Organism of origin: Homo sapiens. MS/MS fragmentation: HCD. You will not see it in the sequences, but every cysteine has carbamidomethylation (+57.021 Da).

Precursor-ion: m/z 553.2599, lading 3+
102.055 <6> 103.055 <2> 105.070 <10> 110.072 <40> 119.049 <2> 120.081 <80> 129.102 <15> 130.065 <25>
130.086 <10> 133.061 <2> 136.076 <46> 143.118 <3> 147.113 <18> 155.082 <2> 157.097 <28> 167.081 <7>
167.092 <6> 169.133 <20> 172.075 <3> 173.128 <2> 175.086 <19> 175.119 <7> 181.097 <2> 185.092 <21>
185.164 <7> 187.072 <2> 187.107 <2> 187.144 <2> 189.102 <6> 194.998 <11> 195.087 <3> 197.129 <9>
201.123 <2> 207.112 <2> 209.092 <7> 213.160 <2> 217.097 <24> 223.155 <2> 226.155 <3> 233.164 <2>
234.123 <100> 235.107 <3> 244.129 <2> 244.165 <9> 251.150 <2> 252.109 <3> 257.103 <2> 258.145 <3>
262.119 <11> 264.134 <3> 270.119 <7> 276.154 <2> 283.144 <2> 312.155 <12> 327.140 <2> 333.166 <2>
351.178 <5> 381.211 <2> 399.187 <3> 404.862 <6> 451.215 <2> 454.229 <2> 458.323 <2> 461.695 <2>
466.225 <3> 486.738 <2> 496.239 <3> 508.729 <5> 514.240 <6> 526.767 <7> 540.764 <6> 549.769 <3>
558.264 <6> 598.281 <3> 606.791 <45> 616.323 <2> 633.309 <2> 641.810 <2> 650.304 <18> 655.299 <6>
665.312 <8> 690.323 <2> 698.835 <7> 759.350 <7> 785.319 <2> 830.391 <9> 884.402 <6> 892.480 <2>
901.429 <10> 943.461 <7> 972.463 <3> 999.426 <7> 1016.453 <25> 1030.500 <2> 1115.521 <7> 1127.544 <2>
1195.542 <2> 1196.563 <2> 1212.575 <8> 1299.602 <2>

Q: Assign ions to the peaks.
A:
- 133.061: y1 +N
- 270.119: y2 +H
- 327.140: y3 +G
- 759.350: y6 +FRQ(+0.98)
- 830.391: y7 +A
- 901.429: y8 +A
- 451.215: y8++
- 1016.453: y9 +D
- 508.729: y9++
- 1115.521: y10 +V
- 558.264: y10++
- 1212.575: y11 +P
- 606.791: y11++
- 1299.602: y12 +S
- 650.304: y12++
- 698.835: y13++ +P
- 466.225: y13+++
- 262.119: b2 +NF
- 252.109: y2-H2O
- 884.402: y8-NH3
- 999.426: y9-NH3
- 1195.542: y11-NH3
- 598.281: y11-NH3++
- 690.323: y13-NH3++
- 234.123: a2
- 157.097: internal PS-CO
- 167.081: internal PS-H2O
- 167.092: internal GH-CO
- 169.133: internal PV-CO
- 185.092: internal PS
- 187.072: internal DA
- 195.087: internal GH
- 197.129: internal PV
- 312.155: internal PVD
- 381.211: internal PSPV
- 399.187: internal SPVD
- 454.229: internal PVDAA
- 496.239: internal PSPVD
- 110.072: Imm-H
- 120.081: Imm-F

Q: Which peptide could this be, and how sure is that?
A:
1) NFPSPVDAAFRQ(+0.98)GHN | near certain